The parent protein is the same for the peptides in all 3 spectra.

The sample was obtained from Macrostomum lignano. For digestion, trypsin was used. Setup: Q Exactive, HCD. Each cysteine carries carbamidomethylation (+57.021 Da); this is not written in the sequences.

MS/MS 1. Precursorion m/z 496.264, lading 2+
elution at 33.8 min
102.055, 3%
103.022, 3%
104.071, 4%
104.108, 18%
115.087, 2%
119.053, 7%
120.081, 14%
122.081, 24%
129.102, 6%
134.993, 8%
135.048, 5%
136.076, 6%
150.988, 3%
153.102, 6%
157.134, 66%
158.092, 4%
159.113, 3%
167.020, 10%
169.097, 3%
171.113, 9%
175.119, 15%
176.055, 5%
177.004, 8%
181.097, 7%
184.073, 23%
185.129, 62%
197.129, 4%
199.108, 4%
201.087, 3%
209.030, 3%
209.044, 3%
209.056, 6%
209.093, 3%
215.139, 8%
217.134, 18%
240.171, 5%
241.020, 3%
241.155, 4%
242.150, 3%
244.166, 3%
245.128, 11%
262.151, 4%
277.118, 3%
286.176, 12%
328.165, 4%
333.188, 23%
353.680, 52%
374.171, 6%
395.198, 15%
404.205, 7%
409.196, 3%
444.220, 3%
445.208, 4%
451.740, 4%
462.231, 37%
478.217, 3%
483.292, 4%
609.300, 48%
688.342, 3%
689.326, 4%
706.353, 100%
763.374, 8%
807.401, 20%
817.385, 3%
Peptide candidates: {"ALTPFEASR": "99%"}
Fragment annotation:
ion	m/z
y1	175.119
y2	262.151
y3	333.188
y4	462.231
y5	609.300
y6	706.353
y6²⁺	353.680
y7	807.401
y7²⁺	404.205
b2	185.129
b3	286.176
y1-NH3	158.092
y4-H2O	444.220
y4-NH3	445.208
y6-H2O	688.342
y6-NH3	689.326
y7-H2O²⁺	395.198
y8-H2O²⁺	451.740
a2	157.134
int(TP-CO)	171.113
int(TP-H2O)	181.097
int(LT-H2O)	197.129
int(TP)	199.108
int(EA)	201.087
int(LT)	215.139
int(PF-CO)	217.134
int(PF)	245.128
int(FE)	277.118
int(PFE)	374.171
imm E	102.055
imm F	120.081

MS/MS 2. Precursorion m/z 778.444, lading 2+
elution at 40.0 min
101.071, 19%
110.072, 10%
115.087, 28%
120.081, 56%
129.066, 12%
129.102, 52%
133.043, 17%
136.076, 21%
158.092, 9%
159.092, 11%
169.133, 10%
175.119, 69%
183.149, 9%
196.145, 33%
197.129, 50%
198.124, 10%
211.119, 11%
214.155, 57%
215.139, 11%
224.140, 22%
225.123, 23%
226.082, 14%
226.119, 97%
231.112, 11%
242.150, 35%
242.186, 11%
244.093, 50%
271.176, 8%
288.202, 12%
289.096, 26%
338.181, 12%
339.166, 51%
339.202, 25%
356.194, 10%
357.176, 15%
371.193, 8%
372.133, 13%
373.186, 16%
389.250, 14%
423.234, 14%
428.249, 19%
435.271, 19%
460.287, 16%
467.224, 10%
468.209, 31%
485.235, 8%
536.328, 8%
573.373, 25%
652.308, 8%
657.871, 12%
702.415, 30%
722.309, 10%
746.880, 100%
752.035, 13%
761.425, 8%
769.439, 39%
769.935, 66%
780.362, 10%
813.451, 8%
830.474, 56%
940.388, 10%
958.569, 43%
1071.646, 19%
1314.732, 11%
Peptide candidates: {"QLNELKQELATLR": "99%"}
Fragment annotation:
ion	m/z
y1	175.119
y2	288.202
y3	389.250
y4	460.287
y5	573.373
y6	702.415
y7	830.474
y8	958.569
y9	1071.646
y9²⁺	536.328
y11	1314.732
y11²⁺	657.871
b2	242.150
b3	356.194
b4	485.235
y1-NH3	158.092
y2-NH3	271.176
y7-NH3	813.451
b2-H2O	224.140
b2-NH3	225.123
b3-H2O	338.181
b3-NH3	339.166
b4-H2O	467.224
b4-NH3	468.209
a1	101.071
a2	214.155
precursor-H2O²⁺	769.439
precursor-NH3²⁺	769.935
int(TL-H2O)	197.129
int(TL)	215.139
int(NE-H2O)	226.082
int(LK)	242.186
int(NE)	244.093
int(LNE)	357.176
int(QEL)	371.193

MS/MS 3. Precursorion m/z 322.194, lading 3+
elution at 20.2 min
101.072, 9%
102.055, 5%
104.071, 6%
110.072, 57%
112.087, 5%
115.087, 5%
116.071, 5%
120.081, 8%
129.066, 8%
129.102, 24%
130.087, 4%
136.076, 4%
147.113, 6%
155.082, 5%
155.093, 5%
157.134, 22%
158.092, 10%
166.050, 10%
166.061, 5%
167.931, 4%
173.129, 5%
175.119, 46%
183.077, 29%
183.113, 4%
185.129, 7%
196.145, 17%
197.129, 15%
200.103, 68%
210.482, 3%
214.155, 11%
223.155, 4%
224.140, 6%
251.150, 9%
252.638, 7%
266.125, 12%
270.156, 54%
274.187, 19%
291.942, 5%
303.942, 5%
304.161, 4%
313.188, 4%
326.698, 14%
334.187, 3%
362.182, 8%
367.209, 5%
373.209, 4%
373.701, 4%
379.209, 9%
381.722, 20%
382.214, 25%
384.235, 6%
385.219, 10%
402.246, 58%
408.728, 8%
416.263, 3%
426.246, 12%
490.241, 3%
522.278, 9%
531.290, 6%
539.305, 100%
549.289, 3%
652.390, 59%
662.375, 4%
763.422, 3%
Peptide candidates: {"LAQIHQVR": "99%"}
Fragment annotation:
ion	m/z
y1	175.119
y2	274.187
y3	402.246
y4	539.305
y4²⁺	270.156
y5	652.390
y5²⁺	326.698
y7²⁺	426.246
b2	185.129
b3	313.188
y1-NH3	158.092
y3-H2O	384.235
y3-NH3	385.219
y4-NH3	522.278
y6-NH3	763.422
y6-NH3²⁺	382.214
a2	157.134
int(AQ)	200.103
int(IH-CO)	223.155
int(IH)	251.150
int(HQ)	266.125
int(QIH)	379.209
imm Q	101.072
imm H	110.072
imm R-NH3	112.087

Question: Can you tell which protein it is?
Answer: Uncharacterized protein (BOX15_Mlig014543g2, A0A267E4I6).

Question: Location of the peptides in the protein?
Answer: QLNELKQELATLR (22-34), LAQIHQVR (46-53), ALTPFEASR (97-105).

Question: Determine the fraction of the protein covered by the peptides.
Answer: covered=30; length=126 residues; coverage=24%